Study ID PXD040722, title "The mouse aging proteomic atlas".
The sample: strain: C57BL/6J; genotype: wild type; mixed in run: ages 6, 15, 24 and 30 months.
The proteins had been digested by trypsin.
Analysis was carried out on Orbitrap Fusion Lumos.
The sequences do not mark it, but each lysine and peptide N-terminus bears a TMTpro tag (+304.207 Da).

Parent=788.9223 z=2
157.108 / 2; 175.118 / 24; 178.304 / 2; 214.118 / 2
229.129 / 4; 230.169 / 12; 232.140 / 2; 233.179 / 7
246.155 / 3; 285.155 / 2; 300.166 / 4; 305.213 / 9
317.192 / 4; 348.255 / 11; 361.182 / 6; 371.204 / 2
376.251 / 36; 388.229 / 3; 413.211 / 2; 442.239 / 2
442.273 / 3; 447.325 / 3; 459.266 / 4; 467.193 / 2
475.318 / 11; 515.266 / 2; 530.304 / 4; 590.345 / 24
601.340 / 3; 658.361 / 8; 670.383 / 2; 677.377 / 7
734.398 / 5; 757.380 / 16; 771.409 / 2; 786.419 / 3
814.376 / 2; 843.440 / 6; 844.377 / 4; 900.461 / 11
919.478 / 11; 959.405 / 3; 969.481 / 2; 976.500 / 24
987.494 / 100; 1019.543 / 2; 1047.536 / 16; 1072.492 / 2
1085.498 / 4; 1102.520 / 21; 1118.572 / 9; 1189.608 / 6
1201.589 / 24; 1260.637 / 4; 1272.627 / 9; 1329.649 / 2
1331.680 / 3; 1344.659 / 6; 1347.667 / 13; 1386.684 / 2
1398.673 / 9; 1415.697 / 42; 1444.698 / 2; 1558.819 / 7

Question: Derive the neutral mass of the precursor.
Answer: The neutral mass is 1575.830 Da, from (m/z − 1.00728) × 2.

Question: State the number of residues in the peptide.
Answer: It contains 15 residues.

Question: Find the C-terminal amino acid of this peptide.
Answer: Arginine, written R.

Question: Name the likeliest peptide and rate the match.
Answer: AVDSGGQGAAAAAAR, 99%

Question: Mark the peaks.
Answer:
157.11,y1-H2O
175.12,y1
214.12,int AAA
229.13,y2-NH3
246.16,y2
285.16,int AAAA
300.17,y3-NH3
305.21,tag ion
317.19,y3
348.26,a1
371.20,y4-NH3
376.25,b1
388.23,y4
442.24,y5-NH3
447.33,a2
459.27,y5
475.32,b2
530.30,y6
590.35,b3
601.34,y7
658.36,y8
677.38,b4
734.40,b5
786.42,y9
843.44,y10
900.46,y11
919.48,b7
969.48,y12-H2O
976.50,b8
987.49,y12
1019.54,a9
1047.54,b9
1085.50,y13-NH3
1102.52,y13
1118.57,b10
1189.61,b11
1201.59,y14
1260.64,b12
1331.68,b13

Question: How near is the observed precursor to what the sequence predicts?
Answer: Calculated m/z 788.9218 implies an error of +0.7 ppm.

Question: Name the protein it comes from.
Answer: Ubiquitin carboxyl-terminal hydrolase MINDY-2 (Mindy2, Q6PDI6), residues 41 to 55.